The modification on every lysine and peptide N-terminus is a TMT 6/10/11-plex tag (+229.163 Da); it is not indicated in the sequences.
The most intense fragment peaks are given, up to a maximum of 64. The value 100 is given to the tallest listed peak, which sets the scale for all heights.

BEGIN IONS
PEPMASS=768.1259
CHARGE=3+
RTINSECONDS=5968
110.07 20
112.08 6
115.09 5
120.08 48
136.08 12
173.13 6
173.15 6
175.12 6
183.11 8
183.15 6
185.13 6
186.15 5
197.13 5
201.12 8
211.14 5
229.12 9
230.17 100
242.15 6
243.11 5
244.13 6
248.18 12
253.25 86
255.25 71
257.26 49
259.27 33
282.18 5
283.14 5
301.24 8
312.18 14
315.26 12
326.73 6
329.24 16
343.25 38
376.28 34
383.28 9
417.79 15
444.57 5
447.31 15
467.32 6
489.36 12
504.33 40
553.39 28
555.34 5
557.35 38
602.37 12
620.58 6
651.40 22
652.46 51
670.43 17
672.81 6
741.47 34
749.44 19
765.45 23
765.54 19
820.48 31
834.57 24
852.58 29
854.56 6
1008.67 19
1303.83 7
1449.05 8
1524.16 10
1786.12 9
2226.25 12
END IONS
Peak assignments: 376.28 = y(1) +K; 447.31 = y(2) +A; 504.33 = y(3) +G; 651.40 = y(4) +F; 765.45 = y(5) +N; 343.25 = b(1) +I; 553.39 = b(3) +PL; 652.46 = b(4) +V; 765.54 = b(5) +L; 852.58 = b(6) +S; 1008.67 = b(8) +VG; 834.57 = b(6)-H2O; 315.26 = a(1); 242.15 = internal GAL; 244.13 = internal SVG; 120.08 = imm F; 230.17 = tag ion
Match: IPLVLSVGALDMVNFGAK
Conf.: confident, 99%
Modified residues: only the fixed ones; Molecular formula: C101[13C]8H182N22[15N]2O27S; Calculated monoisotopic mass: 2301.3536 Da; Error: +1.0 ppm; From protein: ToMV susceptible protein tm-1(GCR26) (KIW84_042900, A0A9D4XC46); Residues: 297-314; Taxon: Pisum sativum; Order not shown by the fragments: P2-L3, V7-G8, A9-V13

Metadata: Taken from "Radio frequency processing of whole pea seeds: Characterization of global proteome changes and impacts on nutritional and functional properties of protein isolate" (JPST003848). Species sampled: Lathyrus oleraceus subsp. oleraceus. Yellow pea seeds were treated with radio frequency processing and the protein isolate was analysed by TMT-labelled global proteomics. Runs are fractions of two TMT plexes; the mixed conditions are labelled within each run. Sample details: material: seed protein isolate. The digest was prepared with trypsin. The mass spectrometer used for acquisition was Q Exactive.